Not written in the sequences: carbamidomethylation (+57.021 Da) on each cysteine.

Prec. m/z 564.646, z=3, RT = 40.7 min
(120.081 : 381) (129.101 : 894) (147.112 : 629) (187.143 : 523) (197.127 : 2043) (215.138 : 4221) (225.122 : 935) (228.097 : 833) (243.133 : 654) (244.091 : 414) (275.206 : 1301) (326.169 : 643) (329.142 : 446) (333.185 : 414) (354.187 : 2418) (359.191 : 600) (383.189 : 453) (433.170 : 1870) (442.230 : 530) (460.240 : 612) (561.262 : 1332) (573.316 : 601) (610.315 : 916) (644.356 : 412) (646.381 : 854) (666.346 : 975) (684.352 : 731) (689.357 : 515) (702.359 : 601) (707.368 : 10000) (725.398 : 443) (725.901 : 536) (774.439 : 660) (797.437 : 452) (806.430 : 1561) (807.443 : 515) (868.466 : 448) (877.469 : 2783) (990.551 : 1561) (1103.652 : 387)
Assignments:
  147.11 y1
  275.21 y2
  610.32 y5
  707.37 y6
  354.19 y6²⁺
  806.43 y7
  877.47 y8
  990.55 y9
  1103.65 y10
  725.40 y14²⁺
  243.13 b2
  702.36 b7
  129.10 y1-H2O
  689.36 y6-H2O
  225.12 b2-H2O
  326.17 b3-H2O
  383.19 b4-H2O
  684.35 b7-H2O
  797.44 b8-H2O
  868.47 b9-H2O
  215.14 a2
  197.13 internal-VP
  359.19 internal-LTGS
  433.17 internal-PGYD
  561.26 internal-PGYDK
  725.90 y14²⁺+i
Top hit: ELTGSTLIAVPGYDKK (99%)
PTMs: none; Formula: C76H126N18O25; Cleavages seen: 9 of 15; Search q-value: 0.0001; Protein match: Valine--tRNA ligase (glp-4, Q9U1Q4); Residues: 277-292; Organism: Caenorhabditis elegans; Neutral mass: 1690.916 Da; Order taken from the database: E1-L2, T3-T6, G12-D14

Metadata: Biological source: Caenorhabditis elegans. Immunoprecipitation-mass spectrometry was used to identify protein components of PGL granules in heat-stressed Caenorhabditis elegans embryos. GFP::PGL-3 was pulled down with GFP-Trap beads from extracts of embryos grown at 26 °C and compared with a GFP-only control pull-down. Recorded for this sample: material: embryos; treatment: heat stress (26 °C); extract: GFP-Trap immunoprecipitation. Proteins were cut into peptides with trypsin. Mass spectrometer: Orbitrap Exploris 480. Fragmentation method: HCD.